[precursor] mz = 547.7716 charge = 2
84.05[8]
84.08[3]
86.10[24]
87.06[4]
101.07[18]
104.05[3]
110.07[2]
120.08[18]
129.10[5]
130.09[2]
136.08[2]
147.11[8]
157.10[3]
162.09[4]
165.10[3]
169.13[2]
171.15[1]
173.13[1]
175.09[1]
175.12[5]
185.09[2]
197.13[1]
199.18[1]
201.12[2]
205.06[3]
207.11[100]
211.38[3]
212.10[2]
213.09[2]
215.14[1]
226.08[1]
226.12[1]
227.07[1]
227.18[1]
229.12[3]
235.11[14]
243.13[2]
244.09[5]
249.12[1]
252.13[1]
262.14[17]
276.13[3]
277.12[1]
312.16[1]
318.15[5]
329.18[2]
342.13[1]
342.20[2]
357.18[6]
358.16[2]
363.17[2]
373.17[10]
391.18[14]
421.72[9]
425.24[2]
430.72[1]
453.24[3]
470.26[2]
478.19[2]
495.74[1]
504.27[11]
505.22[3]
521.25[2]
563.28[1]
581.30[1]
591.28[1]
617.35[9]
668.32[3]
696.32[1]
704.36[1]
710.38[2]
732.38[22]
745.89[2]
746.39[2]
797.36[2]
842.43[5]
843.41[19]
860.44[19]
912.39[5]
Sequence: SFQDLIEDK
Chance of being right: 0.99
Other candidates: nothing close
Elemental formula: C48H75N11O18
Precursor error: -0.5 ppm
Intensity explained: 81%
Backbone bonds with an ion: 7 of 8
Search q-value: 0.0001
From protein: Uncharacterized protein (slr5126, Q6ZEK4)
Location: 36-44
Organism: Synechocystis sp.
Neutral mass: 1093.529 Da
Order not fixed by the main ion series: S1-F2
Annotated peaks:
mz,ion
147.11,y1
262.14,y2
391.18,y3
504.27,y4
617.35,y5
732.38,y6
860.44,y7
430.72,y7(2+)
235.11,b2
363.17,b3
478.19,b4
591.28,b5
704.36,b6
129.10,y1-H2O
130.09,y1-NH3
373.17,y3-H2O
842.43,y7-H2O
843.41,y7-NH3
421.72,y7-H2O(2+)
495.74,y8-NH3(2+)
207.11,a2
563.28,a5
199.18,internal-LI-CO
201.12,internal-DL-CO
215.14,internal-IE-CO
227.18,internal-LI
229.12,internal-DL
243.13,internal-IE
244.09,internal-QD
276.13,internal-FQ
342.20,internal-DLI
357.18,internal-QDL
358.16,internal-IED
470.26,internal-QDLI
84.05,imm(E-H2O)
84.08,imm(K-NH3)
86.10,imm(L/I)
101.07,imm(Q)
120.08,imm(F)

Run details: Source organism: Synechocystis sp. PCC 6803 substr. GT-I. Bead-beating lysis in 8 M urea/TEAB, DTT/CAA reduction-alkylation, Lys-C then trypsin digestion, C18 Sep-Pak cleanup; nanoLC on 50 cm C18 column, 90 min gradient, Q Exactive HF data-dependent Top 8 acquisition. The sample: strain: PCC 6803 substrain GT-I; material: cells; medium: BG-11; setting: turbidostat photobioreactor, artificial day-night light regime, 7% CO2. Peptides were generated by digestion with trypsin. Which instrument and fragmentation? Q Exactive HF and HCD.